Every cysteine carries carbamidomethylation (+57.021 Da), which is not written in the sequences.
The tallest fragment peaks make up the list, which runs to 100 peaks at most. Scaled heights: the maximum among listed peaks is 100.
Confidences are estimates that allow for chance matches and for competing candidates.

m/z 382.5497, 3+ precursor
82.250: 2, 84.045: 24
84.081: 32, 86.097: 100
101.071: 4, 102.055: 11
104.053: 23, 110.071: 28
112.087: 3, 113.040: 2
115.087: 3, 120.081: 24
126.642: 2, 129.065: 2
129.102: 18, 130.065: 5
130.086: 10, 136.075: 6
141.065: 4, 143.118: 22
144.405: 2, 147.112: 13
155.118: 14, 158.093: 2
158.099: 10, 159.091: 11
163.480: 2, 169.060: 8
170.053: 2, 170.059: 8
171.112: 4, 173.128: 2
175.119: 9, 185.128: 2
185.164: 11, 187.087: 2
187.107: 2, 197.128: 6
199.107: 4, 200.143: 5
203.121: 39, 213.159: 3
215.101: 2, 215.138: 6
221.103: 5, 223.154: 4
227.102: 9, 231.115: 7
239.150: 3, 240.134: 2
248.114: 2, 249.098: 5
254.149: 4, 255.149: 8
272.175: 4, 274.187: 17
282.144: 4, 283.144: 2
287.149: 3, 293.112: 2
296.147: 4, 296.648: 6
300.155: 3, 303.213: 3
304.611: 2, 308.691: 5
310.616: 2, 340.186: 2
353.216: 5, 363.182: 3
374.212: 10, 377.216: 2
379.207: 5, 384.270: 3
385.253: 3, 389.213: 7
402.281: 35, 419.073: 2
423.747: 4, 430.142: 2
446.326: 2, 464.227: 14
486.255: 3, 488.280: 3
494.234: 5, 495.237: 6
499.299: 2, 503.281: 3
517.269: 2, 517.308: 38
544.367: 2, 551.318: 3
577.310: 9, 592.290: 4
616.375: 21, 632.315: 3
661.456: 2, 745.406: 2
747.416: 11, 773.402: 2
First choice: EGLVMVDVRK
Est. probability: 99%
Modified residues: none
Elemental formula: C49H88N14O15S
Monoisotopic mass: 1144.6274 Da
Cleavages seen: 7 of 9
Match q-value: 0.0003
Protein: Staphylococcal nuclease domain-containing protein (SND1, A0A671Z3A8)
Protein positions: 859-868
Species: Sparus aurata
Neutral mass: 1144.627 Da
Order not shown by the fragments: E1-L3
Assignments: y1 (147.112) | y2 (303.213) | y3 (402.281) | y4 (517.308) | y5 (616.375) | y5(2+) (308.691) | y6 (747.416) | y6(2+) (374.212) | y7(2+) (423.747) | b3 (300.155) | y1-H2O (129.102) | y1-NH3 (130.086) | y3-H2O (384.270) | y3-NH3 (385.253) | y4-H2O (499.299) | b2-H2O (169.060) | b3-H2O (282.144) | a1 (102.055) | imm(E-H2O) (84.045) | imm(K-NH3) (84.081) | imm(L/I) (86.097) | imm(M) (104.053) | imm(R-NH3) (112.087)

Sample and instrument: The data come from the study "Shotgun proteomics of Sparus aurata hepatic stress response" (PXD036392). In terms of species, the sample is from Sparus aurata. Sample details: material: liver; trial: net handling; time: 45 days. Cleavage enzyme: trypsin. The spectra were recorded on Q Exactive.